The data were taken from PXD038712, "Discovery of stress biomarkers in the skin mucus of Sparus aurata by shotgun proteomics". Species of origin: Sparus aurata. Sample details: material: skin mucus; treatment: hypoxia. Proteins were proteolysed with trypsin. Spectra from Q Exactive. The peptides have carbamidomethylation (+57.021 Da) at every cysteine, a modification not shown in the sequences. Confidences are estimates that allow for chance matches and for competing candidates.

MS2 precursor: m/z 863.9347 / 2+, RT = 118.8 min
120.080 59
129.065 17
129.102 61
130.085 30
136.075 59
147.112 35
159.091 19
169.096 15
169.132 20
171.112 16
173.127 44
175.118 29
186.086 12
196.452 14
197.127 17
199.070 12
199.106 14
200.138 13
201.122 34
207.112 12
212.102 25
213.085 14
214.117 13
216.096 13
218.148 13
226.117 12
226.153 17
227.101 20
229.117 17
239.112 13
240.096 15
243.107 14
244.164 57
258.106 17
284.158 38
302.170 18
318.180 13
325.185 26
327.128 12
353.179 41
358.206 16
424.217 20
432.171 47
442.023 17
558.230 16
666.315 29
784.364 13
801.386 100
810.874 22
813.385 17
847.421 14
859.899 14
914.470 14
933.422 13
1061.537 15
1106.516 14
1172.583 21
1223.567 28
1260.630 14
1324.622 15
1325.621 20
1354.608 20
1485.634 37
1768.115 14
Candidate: [Gln->pyro-Glu]-QAAVANQFIPMNTNPK (confident, 99%)
Modifications: cyclisation to pyroglutamate on the N-terminus
Molecular formula: C76H119N21O23S
Theoretical neutral mass: 1725.8508 Da
Mass error: +2.3 ppm
Matched intensity: 39%
Bond coverage: 8 of 15
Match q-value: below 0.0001
Protein match: Alpha-adducin (ADD1, A0A671VUE0)
Measured neutral mass: 1725.855 Da
Residues whose order the peaks leave open: Q1-V4, N6-Q7, P10-T13
Matched peaks: 120.08 -> immonium F, 129.10 -> y1-18, 130.09 -> y1-17, 147.11 -> y1, 226.12 -> a3, 226.15 -> y2-18, 244.16 -> y2, 325.19 -> a4, 353.18 -> b4, 358.21 -> y3, 424.22 -> b5, 558.23 -> internal PMNTN, 666.32 -> b7, 784.36 -> y7-17, 801.39 -> y7, 813.39 -> b8, 914.47 -> y8, 1061.54 -> y9